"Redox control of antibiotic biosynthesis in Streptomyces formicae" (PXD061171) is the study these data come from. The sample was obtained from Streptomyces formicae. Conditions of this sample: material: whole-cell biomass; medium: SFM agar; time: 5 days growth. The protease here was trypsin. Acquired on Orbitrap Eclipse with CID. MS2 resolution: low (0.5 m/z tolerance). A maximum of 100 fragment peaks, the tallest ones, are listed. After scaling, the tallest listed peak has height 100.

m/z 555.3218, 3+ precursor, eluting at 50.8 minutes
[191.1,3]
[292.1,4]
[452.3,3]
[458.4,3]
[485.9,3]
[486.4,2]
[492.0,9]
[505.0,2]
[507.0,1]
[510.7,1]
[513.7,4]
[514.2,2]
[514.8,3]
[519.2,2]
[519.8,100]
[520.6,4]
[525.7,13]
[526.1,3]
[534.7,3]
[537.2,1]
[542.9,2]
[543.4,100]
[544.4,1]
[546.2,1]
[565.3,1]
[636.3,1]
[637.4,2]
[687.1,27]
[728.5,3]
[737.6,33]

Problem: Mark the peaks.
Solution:
191.1,y2
292.1,y3
636.3,y7
637.4,b7^2
687.1,b8^2
728.5,b9-18^2
737.6,b1 or b9^2

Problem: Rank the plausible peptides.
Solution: (+304.21)-K(+304.21)GYATGSVTTA
How sure: 0.99

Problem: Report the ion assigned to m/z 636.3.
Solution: At m/z 636.3: y7, corresponding to the last 7 residues (TGSVTTA), charge 1+.

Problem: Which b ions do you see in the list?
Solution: b7 and b8.

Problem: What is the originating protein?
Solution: Alkaline phosphatase (KY5_4199c, A0A291QCJ4), residues 147 to 157.